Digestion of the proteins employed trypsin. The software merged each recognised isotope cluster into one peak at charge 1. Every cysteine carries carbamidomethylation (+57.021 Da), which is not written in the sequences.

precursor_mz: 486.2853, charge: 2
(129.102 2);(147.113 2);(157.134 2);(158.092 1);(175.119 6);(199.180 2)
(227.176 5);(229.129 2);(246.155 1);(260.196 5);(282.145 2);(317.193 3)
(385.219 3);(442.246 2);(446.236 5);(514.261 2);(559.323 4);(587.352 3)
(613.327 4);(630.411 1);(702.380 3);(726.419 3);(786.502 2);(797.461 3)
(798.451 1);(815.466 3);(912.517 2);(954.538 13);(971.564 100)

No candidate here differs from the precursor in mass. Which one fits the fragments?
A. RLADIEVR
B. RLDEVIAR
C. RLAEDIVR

B - RLDEVIAR. Number of matched b and y ions: 4 for A, 10 for B and 4 for C.

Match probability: 99%
Peak labels:
ion	m/z
y1-NH3	158.092
y1	175.119
y2-NH3	229.129
y2	246.155
b3	385.219
b4	514.261
y5	587.352
b5	613.327
y6	702.380
b6	726.419
b7	797.461
y7-NH3	798.451
y7	815.466
precursor	971.564